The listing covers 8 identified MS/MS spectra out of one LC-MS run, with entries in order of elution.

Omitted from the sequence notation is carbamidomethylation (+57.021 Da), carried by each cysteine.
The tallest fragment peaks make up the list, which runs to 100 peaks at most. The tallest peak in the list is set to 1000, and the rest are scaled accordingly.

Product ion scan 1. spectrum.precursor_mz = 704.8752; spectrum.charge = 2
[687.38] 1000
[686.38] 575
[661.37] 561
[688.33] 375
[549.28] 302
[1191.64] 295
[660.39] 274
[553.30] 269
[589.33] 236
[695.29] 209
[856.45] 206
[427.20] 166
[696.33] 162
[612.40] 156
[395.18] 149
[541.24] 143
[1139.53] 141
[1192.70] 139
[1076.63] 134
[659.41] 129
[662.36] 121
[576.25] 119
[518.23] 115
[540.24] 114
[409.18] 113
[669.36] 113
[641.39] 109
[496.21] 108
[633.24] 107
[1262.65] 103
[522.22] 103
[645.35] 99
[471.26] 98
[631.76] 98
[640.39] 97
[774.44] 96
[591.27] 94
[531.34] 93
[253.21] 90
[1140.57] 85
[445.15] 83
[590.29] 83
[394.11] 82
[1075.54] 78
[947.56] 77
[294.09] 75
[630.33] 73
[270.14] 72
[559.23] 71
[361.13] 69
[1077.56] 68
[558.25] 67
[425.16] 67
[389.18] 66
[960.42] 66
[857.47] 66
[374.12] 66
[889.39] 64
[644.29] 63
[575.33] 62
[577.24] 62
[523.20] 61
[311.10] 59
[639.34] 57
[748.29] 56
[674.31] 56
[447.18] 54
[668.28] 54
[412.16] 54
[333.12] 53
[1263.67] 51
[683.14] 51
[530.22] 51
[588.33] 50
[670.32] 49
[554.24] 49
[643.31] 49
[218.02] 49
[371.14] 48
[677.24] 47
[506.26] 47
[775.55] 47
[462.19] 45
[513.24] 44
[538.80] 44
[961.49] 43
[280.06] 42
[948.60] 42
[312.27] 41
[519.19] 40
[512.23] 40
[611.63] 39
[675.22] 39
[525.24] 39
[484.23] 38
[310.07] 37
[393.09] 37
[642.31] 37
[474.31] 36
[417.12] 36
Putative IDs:
  LRPGEPPTVEN[Deamidated]AK, probability 99%
PTMs: deamidation on N11; Calculated monoisotopic mass: 1407.7358 Da; Mass error: +0.0 ppm; Bonds covered: 7 of 12
Assignments: y2 at 218.02, b2-NH3 at 253.21, b2 at 270.14, y3 at 333.12, y4-NH3 at 445.15, y4 at 462.19, a5 at 525.24, b5 at 553.30, b5 M+1 at 554.24, y6-H2O at 644.29, y6-NH3 at 645.35, y6 at 662.36, y8 at 856.45, y8 M+1 at 857.47, b9 at 947.56, b9 M+1 at 948.60, b10 at 1076.63, b10 M+1 at 1077.56, y11 at 1139.53, y11 M+1 at 1140.57, b11 at 1191.64, b11 M+1 at 1192.70, b12 at 1262.65, b12 M+1 at 1263.67

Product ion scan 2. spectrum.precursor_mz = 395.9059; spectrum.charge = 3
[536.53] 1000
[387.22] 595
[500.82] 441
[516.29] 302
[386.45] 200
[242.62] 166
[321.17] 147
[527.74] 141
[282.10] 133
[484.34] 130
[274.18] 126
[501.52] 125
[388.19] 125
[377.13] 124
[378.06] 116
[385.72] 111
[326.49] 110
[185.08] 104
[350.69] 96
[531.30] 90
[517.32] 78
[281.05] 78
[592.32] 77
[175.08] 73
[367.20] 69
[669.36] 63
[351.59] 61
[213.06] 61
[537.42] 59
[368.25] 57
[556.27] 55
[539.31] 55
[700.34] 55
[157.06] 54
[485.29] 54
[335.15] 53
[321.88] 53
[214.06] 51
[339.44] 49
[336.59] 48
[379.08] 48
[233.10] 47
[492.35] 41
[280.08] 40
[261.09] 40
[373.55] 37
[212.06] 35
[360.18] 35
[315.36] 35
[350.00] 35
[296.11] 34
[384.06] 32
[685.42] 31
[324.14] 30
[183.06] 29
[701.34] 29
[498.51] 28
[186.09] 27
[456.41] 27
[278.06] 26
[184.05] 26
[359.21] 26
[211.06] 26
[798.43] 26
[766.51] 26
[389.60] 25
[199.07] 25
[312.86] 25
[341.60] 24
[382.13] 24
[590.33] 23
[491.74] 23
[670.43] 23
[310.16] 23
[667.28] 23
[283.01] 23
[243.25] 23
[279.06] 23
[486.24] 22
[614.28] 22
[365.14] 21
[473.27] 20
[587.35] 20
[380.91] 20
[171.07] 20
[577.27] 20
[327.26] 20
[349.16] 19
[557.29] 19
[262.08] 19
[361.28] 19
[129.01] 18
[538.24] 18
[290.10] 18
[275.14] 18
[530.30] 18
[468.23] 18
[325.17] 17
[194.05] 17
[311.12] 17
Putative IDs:
  IAKENLEIVR with an M+1 precursor, probability 99%
PTMs: none; Calculated monoisotopic mass: 1183.6925 Da; Bonds covered: 7 of 9
Assignments: y1 at 175.08, b2 at 185.08, y2 at 274.18, y3 at 387.22, y3 M+1 at 388.19, y8++ at 500.82, y4 at 516.29, y4 M+1 at 517.32, y9-NH3++ or y9-H2O++ at 527.74, y9++ at 536.53, b5 at 556.27, b5 M+1 at 557.29, b6 at 669.36, b6 M+1 at 670.43, b7 at 798.43

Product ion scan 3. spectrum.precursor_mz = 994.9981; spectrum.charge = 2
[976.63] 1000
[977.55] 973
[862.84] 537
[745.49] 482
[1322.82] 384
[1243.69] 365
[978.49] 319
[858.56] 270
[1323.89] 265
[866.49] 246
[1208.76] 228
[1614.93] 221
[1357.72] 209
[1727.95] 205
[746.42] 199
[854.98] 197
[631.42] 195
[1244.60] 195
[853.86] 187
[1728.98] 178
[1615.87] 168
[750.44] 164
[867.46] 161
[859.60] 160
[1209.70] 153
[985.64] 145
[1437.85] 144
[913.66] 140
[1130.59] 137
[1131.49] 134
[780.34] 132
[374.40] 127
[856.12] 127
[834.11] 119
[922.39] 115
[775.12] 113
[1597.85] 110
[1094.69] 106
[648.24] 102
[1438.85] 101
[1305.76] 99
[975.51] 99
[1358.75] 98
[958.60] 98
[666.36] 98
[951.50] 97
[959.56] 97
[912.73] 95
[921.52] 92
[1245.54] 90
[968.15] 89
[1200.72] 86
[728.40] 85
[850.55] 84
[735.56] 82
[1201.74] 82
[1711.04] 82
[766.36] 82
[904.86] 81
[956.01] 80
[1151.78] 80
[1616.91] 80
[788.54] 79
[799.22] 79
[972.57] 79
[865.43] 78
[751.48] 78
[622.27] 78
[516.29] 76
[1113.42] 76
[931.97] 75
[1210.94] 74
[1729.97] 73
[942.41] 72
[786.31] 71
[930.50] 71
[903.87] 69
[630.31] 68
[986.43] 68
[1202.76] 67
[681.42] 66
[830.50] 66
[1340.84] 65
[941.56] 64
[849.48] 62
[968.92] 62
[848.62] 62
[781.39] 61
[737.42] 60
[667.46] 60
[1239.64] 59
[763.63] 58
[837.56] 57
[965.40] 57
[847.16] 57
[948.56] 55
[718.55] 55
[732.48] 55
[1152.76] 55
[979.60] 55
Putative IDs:
  YTGTQDNGGVHINSGIINK with an M+1 precursor, probability 99%
PTMs: none; Calculated monoisotopic mass: 1986.9759 Da; Bonds covered: 13 of 18
Assignments: y3 at 374.40, y6 at 631.42, b6 at 666.36, y7-NH3 at 728.40, y7 at 745.49, y7 M+1 at 746.42, b7 at 780.34, b7 M+1 at 781.39, y16++ at 834.11, b8 at 837.56, y8 at 858.56, y8 M+1 at 859.60, y17++ at 862.84, a9 at 866.49, b18++ at 921.52, b10-H2O at 975.51, precursor-H2O++ at 985.64, y10 at 1094.69, b11 at 1130.59, y11 at 1151.78, y11 M+1 at 1152.76, y12 at 1208.76, y12 M+1 at 1209.70, b12 at 1243.69, b12 M+1 at 1244.60, y13-NH3 at 1305.76, y13 at 1322.82, y13 M+1 at 1323.89, b13 at 1357.72, b13 M+1 at 1358.75, y14 at 1437.85, y14 M+1 at 1438.85, b16-NH3 at 1597.85, b16 at 1614.93, b16 M+1 at 1615.87, b17 at 1727.95, b17 M+1 at 1728.98

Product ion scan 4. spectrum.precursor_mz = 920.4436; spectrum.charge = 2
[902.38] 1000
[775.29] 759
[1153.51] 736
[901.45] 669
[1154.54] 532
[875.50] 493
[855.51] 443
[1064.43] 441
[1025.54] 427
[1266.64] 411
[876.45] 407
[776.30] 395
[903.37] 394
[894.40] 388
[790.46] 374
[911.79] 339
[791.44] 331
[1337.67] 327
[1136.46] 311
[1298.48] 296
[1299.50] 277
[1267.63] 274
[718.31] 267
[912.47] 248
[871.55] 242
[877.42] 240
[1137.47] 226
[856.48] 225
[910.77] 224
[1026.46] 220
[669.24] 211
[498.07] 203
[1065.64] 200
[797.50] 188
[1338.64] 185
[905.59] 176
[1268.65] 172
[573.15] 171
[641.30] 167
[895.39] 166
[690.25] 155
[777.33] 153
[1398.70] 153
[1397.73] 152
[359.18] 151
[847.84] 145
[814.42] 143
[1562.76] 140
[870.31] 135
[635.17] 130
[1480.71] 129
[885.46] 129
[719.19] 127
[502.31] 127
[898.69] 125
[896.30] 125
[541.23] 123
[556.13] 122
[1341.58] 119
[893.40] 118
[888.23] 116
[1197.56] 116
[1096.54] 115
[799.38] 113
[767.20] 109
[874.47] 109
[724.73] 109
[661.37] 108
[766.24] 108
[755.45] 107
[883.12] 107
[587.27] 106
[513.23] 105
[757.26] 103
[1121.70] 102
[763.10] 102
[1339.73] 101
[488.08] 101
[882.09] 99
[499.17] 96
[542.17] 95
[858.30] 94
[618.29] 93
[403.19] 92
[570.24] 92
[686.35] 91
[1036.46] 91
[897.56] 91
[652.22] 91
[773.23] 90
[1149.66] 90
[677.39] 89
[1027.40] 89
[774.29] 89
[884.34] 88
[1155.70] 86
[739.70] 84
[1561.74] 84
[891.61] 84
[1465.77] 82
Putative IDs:
  VCNQAIQIHGGYGYMK with an M+1 precursor, probability 99%
PTMs: only the fixed ones; Calculated monoisotopic mass: 1837.8604 Da; Bonds covered: 13 of 15
Assignments: b4 at 502.31, y9++ at 513.23, b5-NH3 at 556.13, b5 at 573.15, y5 at 661.37, b6-NH3 or y12++ at 669.24, b6 at 686.35, y6 at 718.31, y6 M+1 at 719.19, y7 at 775.29, y7 M+1 at 776.30, y14++ at 790.46, b7 at 814.42, y8 at 912.47, y9 at 1025.54, y9 M+1 at 1026.46, b9 at 1064.43, y10 at 1153.51, y10 M+1 at 1154.54, y11 at 1266.64, y11 M+1 at 1267.63, y12 at 1337.67, y12 M+1 at 1338.64, b12 at 1341.58, b13 at 1398.70, y13 at 1465.77, b14 at 1561.74, y14-NH3 at 1562.76

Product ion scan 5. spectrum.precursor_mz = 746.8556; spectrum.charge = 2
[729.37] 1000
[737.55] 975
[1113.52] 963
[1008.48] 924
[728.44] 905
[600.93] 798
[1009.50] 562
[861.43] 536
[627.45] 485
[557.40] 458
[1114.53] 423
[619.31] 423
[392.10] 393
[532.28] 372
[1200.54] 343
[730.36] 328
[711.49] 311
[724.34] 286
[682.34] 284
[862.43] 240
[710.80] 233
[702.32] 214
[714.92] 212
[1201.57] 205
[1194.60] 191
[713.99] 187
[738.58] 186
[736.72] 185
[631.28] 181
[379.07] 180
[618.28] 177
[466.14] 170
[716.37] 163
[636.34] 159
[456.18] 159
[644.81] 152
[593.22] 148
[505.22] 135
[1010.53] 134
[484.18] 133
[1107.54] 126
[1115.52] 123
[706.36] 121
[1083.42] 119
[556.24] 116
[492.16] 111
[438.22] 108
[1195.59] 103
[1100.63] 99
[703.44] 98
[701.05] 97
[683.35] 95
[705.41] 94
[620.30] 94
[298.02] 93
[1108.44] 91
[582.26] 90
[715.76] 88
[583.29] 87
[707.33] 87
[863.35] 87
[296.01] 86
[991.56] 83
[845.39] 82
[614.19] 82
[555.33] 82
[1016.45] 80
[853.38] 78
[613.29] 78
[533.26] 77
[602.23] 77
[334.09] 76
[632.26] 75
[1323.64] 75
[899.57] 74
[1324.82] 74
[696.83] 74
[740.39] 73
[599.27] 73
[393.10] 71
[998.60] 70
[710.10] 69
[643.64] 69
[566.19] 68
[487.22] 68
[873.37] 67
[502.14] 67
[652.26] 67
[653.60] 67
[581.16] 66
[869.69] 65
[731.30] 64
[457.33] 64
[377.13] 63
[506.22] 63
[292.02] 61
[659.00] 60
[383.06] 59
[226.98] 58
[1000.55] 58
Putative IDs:
  APESVFNQNICGR with an M+1 precursor, probability 99%
PTMs: only the fixed ones; Calculated monoisotopic mass: 1490.6936 Da; Bonds covered: 9 of 12
Assignments: b3 at 298.02, y3 at 392.10, y3 M+1 at 393.10, a5 at 456.18, b5 at 484.18, y4-H2O at 487.22, y4 at 505.22, y5-NH3 at 602.23, b6-H2O at 613.29, y5 at 619.31, y5 M+1 at 620.30, b6 at 631.28, b6 M+1 at 632.26, y12++ at 710.80, precursor-H2O++ at 737.55, a8 at 845.39, y7 at 861.43, y7 M+1 at 862.43, b8 at 873.37, y8 at 1008.48, y8 M+1 at 1009.50, b10 at 1100.63, y9 at 1107.54, y9 M+1 at 1108.44, y10 at 1194.60, y10 M+1 at 1195.59, y11 at 1323.64, y11 M+1 at 1324.82

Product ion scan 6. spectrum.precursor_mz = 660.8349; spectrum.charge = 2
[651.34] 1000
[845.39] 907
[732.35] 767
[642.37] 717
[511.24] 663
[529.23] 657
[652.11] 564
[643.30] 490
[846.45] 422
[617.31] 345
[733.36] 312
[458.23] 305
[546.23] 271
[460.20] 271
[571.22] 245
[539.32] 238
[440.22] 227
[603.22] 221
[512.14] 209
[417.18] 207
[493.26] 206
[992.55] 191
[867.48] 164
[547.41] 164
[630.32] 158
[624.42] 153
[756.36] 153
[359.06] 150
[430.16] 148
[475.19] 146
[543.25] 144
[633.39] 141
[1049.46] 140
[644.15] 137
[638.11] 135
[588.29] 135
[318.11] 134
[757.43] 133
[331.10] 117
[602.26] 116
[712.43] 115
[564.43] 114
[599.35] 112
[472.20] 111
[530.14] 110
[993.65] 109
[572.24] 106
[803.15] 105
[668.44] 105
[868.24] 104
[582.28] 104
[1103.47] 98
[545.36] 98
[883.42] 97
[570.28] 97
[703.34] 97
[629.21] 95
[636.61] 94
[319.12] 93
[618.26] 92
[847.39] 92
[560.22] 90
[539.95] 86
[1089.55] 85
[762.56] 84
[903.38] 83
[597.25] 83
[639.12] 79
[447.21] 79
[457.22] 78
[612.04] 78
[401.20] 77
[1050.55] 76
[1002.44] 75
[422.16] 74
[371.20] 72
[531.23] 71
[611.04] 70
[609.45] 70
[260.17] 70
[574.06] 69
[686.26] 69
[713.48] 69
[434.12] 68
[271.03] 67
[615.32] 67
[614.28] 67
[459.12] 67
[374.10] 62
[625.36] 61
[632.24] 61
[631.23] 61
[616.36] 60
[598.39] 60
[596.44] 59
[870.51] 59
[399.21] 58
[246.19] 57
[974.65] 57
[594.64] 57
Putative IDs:
  VGNGFIDAEVNGK with an M+1 precursor, probability 99%
PTMs: none; Calculated monoisotopic mass: 1318.6517 Da; Bonds covered: 9 of 12
Assignments: b3 at 271.03, y3 at 318.11, y4-H2O at 399.21, y4 at 417.18, a5 at 447.21, b5-H2O at 457.22, b5-NH3 at 458.23, b5-NH3 M+1 at 459.12, b5 at 475.19, y5-NH3 at 529.23, y5-NH3 M+1 at 530.14, y5 at 546.23, b6-H2O at 570.28, b6-NH3 at 571.22, b6-NH3 M+1 at 572.24, y11++ at 582.28, b6 at 588.29, y6 at 617.31, y6 M+1 at 618.26, precursor-H2O++ at 651.34, b7-NH3 at 686.26, b7 at 703.34, y7 at 732.35, y7 M+1 at 733.36, b8-H2O at 756.36, y8 at 845.39, y8 M+1 at 846.45, b9 at 903.38, y9 at 992.55, y9 M+1 at 993.65, b10 at 1002.44, y10 at 1049.46, y10 M+1 at 1050.55

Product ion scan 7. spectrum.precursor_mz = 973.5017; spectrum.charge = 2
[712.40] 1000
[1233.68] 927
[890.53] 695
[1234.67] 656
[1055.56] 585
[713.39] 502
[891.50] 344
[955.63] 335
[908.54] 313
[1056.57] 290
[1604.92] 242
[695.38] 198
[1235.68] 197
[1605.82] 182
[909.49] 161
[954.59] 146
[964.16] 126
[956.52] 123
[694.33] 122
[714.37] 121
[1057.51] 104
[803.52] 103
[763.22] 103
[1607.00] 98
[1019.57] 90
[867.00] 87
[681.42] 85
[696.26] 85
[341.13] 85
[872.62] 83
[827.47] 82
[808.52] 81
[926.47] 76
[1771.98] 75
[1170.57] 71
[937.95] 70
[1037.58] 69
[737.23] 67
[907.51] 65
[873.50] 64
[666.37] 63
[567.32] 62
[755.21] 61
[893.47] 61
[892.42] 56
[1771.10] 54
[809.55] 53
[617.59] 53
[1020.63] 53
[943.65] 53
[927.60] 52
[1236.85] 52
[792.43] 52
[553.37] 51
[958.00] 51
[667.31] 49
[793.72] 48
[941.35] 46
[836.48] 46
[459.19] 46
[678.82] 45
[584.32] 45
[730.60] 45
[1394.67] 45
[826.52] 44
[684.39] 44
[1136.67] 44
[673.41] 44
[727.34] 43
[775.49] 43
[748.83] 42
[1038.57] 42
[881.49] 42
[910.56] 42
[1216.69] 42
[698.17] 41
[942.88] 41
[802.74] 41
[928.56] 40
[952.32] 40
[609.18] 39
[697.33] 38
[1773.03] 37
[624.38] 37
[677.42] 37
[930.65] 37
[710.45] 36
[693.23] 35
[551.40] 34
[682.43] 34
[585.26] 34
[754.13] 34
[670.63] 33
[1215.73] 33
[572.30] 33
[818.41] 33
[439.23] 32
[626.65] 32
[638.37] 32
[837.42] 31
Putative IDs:
  ALRPISHDEVDQYFVR with an M+1 precursor, probability 99%
PTMs: none; Calculated monoisotopic mass: 1943.9854 Da; Bonds covered: 10 of 15
Assignments: b3 at 341.13, b5 at 551.40, y4-NH3 at 567.32, y4 at 584.32, b6 at 638.37, b12++ at 681.42, y5-H2O at 694.33, y5-NH3 at 695.38, y5-NH3 M+1 at 696.26, y5 at 712.40, y5 M+1 at 713.39, b13++ at 763.22, b7 at 775.49, y6 at 827.47, b8 at 890.53, b8 M+1 at 891.50, y7-H2O at 908.54, y7 at 926.47, y7 M+1 at 927.60, precursor-H2O++ at 964.16, b9 at 1019.57, b9 M+1 at 1020.63, y8-H2O at 1037.58, y8 at 1055.56, y8 M+1 at 1056.57, y9 at 1170.57, b11-H2O at 1215.73, b11-NH3 at 1216.69, b11 at 1233.68, b11 M+1 at 1234.67, y11 at 1394.67, y13 at 1604.92, y13 M+1 at 1605.82

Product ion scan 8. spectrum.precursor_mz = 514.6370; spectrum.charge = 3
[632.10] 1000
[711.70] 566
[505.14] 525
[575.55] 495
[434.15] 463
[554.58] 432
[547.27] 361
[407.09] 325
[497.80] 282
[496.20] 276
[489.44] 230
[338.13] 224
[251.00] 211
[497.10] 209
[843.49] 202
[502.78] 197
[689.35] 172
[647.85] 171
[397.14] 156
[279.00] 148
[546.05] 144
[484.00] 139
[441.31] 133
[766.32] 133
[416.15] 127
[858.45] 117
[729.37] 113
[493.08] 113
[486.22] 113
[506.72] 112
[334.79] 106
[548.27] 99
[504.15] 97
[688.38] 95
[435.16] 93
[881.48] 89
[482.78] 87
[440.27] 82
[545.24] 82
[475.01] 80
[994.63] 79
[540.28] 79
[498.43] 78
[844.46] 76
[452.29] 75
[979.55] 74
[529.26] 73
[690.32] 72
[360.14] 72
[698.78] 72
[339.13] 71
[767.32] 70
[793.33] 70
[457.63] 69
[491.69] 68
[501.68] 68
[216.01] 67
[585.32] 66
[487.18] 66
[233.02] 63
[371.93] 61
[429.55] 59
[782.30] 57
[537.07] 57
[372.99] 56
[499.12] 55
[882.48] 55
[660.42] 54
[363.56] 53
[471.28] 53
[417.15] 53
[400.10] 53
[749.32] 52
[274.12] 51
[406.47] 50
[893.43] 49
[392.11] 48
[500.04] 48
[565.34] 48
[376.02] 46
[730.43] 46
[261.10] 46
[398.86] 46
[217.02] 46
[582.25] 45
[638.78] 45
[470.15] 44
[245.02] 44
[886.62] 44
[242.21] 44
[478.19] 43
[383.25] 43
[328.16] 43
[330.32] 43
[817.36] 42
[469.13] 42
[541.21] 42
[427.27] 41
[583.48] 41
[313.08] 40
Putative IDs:
  KPIIISNDLLGEKT with an M+1 precursor, probability 99%
PTMs: none; Calculated monoisotopic mass: 1539.8872 Da; Bonds covered: 8 of 13
Assignments: y4-H2O at 416.15, y4 at 434.15, y4 M+1 at 435.16, b8++ at 441.31, b4 at 452.29, b9++ at 497.80, y10++ or b10-H2O++ at 545.24, y5 at 547.27, y5 M+1 at 548.27, b10++ at 554.58, b5 at 565.34, b12++ at 647.85, y6 at 660.42, b13++ at 711.70, b7 at 766.32, b7 M+1 at 767.32, b8 at 881.48, b8 M+1 at 882.48, b9 at 994.63

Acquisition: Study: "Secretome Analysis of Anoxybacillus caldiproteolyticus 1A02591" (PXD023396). Sample from Thermaerobacillus caldiproteolyticus. Recorded for this sample: strain: 1A02591; material: culture supernatant (secretome); medium: casein medium (0.3% casein, 0.2% yeast extract, artificial seawater, pH 7.5); time: 12 h growth at 55°C; extract: TCA/acetone precipitated proteins, trypsin digest; genome: JAEILW000000000. Enzyme used for proteolysis: trypsin. Measured on LTQ Orbitrap Elite (CID). Expect fragment mass errors of up to 0.5 m/z.